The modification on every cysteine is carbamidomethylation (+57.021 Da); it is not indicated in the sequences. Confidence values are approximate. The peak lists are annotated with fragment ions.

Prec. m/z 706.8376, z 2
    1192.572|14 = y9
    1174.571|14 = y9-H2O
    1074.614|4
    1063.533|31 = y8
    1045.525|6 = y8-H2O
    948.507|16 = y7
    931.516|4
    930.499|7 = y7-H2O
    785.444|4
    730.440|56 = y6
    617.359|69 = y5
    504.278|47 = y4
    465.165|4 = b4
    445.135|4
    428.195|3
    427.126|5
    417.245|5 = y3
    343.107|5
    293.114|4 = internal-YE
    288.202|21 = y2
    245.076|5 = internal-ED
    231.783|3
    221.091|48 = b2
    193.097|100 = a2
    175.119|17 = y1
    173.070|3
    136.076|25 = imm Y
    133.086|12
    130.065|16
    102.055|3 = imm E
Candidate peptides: {"GYEDW[+31.9898]LLSEIR": "90%"}
Source protein: Alpha-actinin-3 (Actn3, O88990) | Residues: 390-400 | Taxon: Mus musculus | Precursor neutral mass: 1411.661 Da | Residues whose order the peaks leave open: G1-Y2

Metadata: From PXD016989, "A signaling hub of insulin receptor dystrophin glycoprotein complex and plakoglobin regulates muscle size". Source organism: Mus musculus. The sample: extract: anion exchange (Resource Q) protein complex fraction, SDS-PAGE lane in-gel digest. The peptides result from digestion with trypsin. Mass spectrometer: Q Exactive. Fragmentation method: HCD.